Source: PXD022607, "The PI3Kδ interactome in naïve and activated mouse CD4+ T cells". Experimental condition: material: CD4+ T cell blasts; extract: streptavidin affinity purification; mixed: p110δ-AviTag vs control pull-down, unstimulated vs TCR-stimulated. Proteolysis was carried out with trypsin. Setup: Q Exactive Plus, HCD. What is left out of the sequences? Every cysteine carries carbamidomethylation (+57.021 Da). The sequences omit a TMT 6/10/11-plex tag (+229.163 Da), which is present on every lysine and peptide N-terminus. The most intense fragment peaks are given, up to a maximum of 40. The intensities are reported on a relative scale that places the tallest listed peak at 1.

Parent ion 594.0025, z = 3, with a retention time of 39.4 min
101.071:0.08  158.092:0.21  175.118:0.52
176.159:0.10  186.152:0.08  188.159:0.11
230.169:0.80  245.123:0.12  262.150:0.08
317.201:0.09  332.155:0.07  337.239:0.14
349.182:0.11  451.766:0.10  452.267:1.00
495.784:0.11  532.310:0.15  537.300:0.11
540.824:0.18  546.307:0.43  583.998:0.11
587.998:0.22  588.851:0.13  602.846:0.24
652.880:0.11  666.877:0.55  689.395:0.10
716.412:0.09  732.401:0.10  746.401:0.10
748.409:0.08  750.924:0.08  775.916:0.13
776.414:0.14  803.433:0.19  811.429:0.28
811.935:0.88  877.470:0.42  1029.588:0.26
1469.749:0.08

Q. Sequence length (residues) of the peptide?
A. Peptide length = 13 residues.

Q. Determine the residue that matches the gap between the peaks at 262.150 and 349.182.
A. The residue mass of serine (S) is 87.032, which matches the gap of 87.032.

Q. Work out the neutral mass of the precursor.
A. 1778.986 Da, which is the difference m/z − 1.00728 multiplied by 3.

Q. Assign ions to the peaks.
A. {"y1": 175.12, "y2": 262.15, "y3": 349.18, "y6": 689.40, "y8": 877.47, "y12++": 732.40, "b1": 317.20, "b5++": 452.27, "b6++": 495.78, "b7++": 546.31, "b8++": 602.85, "b9++": 666.88, "b10++": 716.41, "y1-NH3": 158.09, "y2-NH3": 245.12, "y3-NH3": 332.16, "b7-H2O++": 537.30, "b11-H2O++": 750.92, "parent-H2O+++": 588.00, "imm. Q": 101.07, "whole tag": 230.17}

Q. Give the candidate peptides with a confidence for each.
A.
* SGKGDSTLQVSSR (99%)

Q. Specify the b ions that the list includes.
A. b1, b5, b6, b7, b8, b9 and b10.

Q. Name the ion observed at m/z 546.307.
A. The signal at m/z 546.307 is annotated b7++: the first 7 residues (SGKGDST), charge 2+.

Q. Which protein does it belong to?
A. Protein LYRIC (Mtdh, Q80WJ7), residues 261 to 273.

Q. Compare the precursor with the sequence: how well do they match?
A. m/z (calc) = 594.0037; error = -2.0 ppm.